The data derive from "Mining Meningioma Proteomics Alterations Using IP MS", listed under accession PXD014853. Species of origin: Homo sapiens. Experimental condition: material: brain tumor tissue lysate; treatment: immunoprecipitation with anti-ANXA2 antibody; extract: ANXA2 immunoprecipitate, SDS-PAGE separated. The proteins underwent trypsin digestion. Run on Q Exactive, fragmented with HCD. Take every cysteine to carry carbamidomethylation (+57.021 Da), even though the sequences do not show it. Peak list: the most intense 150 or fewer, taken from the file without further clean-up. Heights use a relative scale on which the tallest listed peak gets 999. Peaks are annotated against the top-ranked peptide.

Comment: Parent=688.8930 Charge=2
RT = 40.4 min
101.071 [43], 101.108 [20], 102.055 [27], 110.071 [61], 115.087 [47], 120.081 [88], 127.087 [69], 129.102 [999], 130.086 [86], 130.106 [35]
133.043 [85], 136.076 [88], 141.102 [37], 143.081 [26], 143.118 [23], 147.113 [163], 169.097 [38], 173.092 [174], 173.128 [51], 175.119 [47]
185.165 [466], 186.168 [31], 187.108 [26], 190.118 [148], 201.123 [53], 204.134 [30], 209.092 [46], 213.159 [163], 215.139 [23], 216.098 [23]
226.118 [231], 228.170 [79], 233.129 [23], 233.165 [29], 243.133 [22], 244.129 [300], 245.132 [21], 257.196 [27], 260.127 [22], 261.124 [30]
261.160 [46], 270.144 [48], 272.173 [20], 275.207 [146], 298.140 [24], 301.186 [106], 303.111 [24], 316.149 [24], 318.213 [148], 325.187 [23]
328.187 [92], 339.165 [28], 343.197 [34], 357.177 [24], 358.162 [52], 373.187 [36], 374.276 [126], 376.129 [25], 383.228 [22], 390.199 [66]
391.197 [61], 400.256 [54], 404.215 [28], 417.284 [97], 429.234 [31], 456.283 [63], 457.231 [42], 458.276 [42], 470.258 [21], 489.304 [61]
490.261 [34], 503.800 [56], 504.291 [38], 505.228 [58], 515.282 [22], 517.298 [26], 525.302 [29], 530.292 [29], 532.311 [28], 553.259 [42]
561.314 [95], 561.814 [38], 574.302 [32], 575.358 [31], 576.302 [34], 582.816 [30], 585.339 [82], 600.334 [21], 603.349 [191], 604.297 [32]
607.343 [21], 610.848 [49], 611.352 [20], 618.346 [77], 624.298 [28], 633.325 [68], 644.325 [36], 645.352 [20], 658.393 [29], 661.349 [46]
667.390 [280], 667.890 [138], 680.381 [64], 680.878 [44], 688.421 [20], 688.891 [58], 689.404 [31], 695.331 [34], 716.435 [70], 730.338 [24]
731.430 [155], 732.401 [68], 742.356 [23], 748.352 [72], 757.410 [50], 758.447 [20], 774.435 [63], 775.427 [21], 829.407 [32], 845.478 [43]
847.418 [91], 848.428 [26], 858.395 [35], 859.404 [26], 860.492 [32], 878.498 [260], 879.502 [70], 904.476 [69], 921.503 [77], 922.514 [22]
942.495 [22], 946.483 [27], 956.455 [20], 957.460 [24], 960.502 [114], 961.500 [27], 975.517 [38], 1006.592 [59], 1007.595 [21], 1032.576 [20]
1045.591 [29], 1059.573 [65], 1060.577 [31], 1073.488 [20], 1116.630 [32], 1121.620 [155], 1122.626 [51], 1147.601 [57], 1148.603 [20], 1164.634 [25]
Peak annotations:
* 147.113 = y1 +K
* 318.213 = y2 +K(+43.01)
* 417.284 = y3 +V
* 532.311 = y4 +D
* 661.349 = y5 +E
* 774.435 = y6 +L
* 921.503 = y7 +F
* 525.302 = y8^2+ +K
* 1164.634 = y9 +D
* 582.816 = y9^2+
* 213.159 = b2 +LV
* 328.187 = b3 +D
* 456.283 = b4 +K
* 603.349 = b5 +F
* 716.435 = b6 +L
* 845.478 = b7 +E
* 960.502 = b8 +D
* 1059.573 = b9 +V
* 530.292 = b9^2+
* 129.102 = y1-H2O
* 130.086 = y1-NH3
* 301.186 = y2-NH3
* 400.256 = y3-NH3
* 515.282 = y4-NH3
* 644.325 = y5-NH3
* 757.410 = y6-NH3
* 904.476 = y7-NH3
* 1032.576 = y8-NH3
* 1147.601 = y9-NH3
* 574.302 = y9-NH3^2+
* 585.339 = b5-H2O
* 942.495 = b8-H2O
* 185.165 = a2
* 575.358 = a5
* 680.381 = precursor-NH3^2+
* 688.891 = precursor^2+
* 343.197 = internal-VDK
* 358.162 = internal-LED
* 390.199 = internal-FLE
* 391.197 = internal-DKF
* 457.231 = internal-LEDV
* 505.228 = internal-FLED
* 101.108 = imm(K)
* 102.055 = imm(E)
* 120.081 = imm(F)
* 130.106 = y1-H2O iso1
* 186.168 = a2 iso1
* 680.878 = precursor-NH3^2+ iso1
* 922.514 = y7 iso1
* 961.500 = b8 iso1
* 1060.577 = b9 iso1
* 1148.603 = y9-NH3 iso1
Candidate: LVDKFLEDVK(+43.01)K
ID confidence: 90%
Alternatives: -
PTMs: carbamylation on K10 | Protein match: Alpha-1-antitrypsin (SERPINA1, P01009) | Neutral mass: 1375.771 Da | Residues whose order the peaks leave open: L1-V2